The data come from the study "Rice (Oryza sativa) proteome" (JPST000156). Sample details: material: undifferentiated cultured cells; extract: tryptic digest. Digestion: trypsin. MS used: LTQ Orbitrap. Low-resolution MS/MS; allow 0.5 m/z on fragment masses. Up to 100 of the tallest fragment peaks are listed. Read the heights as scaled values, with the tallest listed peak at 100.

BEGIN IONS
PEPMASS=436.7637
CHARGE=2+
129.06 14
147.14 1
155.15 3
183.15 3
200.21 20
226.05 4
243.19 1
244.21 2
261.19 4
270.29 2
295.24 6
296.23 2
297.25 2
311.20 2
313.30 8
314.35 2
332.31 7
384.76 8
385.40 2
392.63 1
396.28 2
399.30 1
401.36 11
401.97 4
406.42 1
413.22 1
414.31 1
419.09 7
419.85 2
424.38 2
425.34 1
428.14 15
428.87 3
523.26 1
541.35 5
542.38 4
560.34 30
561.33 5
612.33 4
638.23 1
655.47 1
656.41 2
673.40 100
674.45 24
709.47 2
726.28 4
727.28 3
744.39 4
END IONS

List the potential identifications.
1. AKLEVANK [0.99]

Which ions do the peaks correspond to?
y1-H2O at 129.06, y1 at 147.14, b2-NH3 at 183.15, b2 at 200.21, y2-NH3 at 244.21, y2 at 261.19, b3-H2O at 295.24, b3 at 313.30, y3 at 332.31, y7++ at 401.36, b4-H2O at 424.38, b5 at 541.35, y5 at 560.34, y5 13C at 561.33, b6 at 612.33, y6 at 673.40, y6 13C at 674.45

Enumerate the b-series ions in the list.
b2, b3, b5 and b6.

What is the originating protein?
Acetyl-CoA carboxylase 2 (ACC2, B9FK36), residues 2141 to 2148.